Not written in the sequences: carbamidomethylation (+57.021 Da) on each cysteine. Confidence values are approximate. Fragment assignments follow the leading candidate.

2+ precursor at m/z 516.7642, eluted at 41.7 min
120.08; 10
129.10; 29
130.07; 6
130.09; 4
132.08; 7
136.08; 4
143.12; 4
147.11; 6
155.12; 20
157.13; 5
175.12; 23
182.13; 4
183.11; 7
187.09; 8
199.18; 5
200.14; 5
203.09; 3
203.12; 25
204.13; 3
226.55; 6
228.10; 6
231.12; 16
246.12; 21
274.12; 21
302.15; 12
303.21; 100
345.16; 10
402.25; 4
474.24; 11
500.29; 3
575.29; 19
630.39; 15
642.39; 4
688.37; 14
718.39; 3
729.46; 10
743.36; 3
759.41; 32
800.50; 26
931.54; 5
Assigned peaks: 175.12 -> y1, 474.24 -> y5, 575.29 -> y6, 688.37 -> y7, 759.41 -> y8, 274.12 -> b2, 345.16 -> b3, 246.12 -> a2
Proposed sequence: SWALTGANGR
Match confidence: very high
PTMs: none
Calculated monoisotopic mass: 1031.5148 Da
Precursor error: -1.0 ppm
Share of listed intensity explained: 29%
Protein match: 2-oxoacid:ferredoxin oxidoreductase, alpha subunit (Ferpe_0349, H9UAE7)
Position in protein: 196-205
Observed mass: 1031.514 Da
Stretches of unproven order: S1-W2, G6-G9

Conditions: Sample: Fervidobacterium pennivorans DSM 9078. Sample details: strain: DSM 9078; genome: CP003260. The peptides come from proteins digested with trypsin. These spectra were measured on Orbitrap Exploris 480.